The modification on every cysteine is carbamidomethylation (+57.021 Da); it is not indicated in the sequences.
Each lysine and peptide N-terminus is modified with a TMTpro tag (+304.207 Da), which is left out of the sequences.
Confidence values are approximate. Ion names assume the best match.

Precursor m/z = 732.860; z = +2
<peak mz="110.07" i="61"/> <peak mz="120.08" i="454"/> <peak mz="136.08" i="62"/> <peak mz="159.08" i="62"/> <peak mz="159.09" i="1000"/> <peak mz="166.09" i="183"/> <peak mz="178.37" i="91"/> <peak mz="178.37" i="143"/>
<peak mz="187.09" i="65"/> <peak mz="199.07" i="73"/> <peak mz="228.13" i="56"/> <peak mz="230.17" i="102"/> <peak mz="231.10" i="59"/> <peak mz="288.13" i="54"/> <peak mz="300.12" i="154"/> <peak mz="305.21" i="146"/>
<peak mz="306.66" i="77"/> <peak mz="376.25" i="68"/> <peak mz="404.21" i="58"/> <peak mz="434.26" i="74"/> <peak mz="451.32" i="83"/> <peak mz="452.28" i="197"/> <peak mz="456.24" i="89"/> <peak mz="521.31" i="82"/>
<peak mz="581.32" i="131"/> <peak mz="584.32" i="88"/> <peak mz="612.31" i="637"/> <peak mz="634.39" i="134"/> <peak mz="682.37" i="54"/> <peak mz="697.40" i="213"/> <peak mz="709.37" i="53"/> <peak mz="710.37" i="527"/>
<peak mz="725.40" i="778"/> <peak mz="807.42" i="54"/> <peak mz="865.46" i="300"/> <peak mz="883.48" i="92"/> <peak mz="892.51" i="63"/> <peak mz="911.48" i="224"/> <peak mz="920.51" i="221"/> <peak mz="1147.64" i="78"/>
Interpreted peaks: 166.09 [y1 +F], 452.28 [b1 +F], 612.31 [b2 +C], 725.40 [b3 +I], 911.48 [b4 +W], 584.32 [a2], 697.40 [a3], 883.48 [a4], 159.08 [internal SA], 231.10 [internal TE], 288.13 [internal WT], 120.08 [immonium F], 159.09 [immonium W], 305.21 [tag ion]
Candidate: FCIWTESAF [98%]
Elemental formula: C63[13C]7H98N12[15N]2O18S; Neutral mass: 1463.705 Da; Specificity: one end was not made by the enzyme

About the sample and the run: Origin (species): Mus musculus. Conditions of this sample: material: pancreas tissue; extract: phosphopeptide enrichment (Fe-NTA). The digest was prepared with trypsin. Precursors were fragmented using HCD; instrument: Orbitrap Fusion Lumos.